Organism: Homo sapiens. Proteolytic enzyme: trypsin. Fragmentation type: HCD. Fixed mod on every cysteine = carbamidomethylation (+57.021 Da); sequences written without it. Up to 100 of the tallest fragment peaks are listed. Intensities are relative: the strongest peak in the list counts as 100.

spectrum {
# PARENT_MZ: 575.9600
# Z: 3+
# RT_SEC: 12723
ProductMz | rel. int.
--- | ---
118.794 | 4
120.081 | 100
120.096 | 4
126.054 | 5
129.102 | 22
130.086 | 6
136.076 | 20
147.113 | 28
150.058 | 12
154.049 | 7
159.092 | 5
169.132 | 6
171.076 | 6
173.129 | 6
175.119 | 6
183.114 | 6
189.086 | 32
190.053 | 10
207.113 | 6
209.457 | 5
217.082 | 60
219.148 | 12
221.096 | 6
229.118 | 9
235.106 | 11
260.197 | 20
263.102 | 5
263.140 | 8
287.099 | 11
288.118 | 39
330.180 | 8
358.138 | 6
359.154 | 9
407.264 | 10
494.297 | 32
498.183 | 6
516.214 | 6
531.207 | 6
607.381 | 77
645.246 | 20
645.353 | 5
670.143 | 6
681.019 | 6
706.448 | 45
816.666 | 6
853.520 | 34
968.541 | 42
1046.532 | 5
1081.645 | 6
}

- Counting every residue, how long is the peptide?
  Length: 16 residues.

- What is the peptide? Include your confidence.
  SEAAN(+0.98)GNLDFVLSFLK
How sure: fairly confident, 90%
Other candidates: SEAANGN(+0.98)LDFVLSFLK - doubtful, 5%
These differ only in where the modification sits.

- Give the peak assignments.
  Imm-F (120.081) | y1-H2O (129.102) | y1-NH3 (130.086) | y1 (147.113) | a2 (189.086) | int(SF-CO) (207.113) | b2 (217.082) | int(LD) (229.118) | int(SF) (235.106) | y2 (260.197) | int(DF) (263.102) | int(N(+0.98)GN) (287.099) | b3 (288.118) | int(AN(+0.98)GN) (358.138) | b4 (359.154) | y3 (407.264) | y4 (494.297) | b6 (531.207) | y5 (607.381) | b7 (645.246) | y6 (706.448) | y7 (853.520) | y8 (968.541)

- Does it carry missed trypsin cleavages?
  The peptide contains none.

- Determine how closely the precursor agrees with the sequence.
  With a calculated m/z of 575.9613, the error comes to -2.3 ppm.

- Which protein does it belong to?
  Leucine-rich PPR motif-containing protein, mitochondrial (LRPPRC, P42704), residues 514 to 529.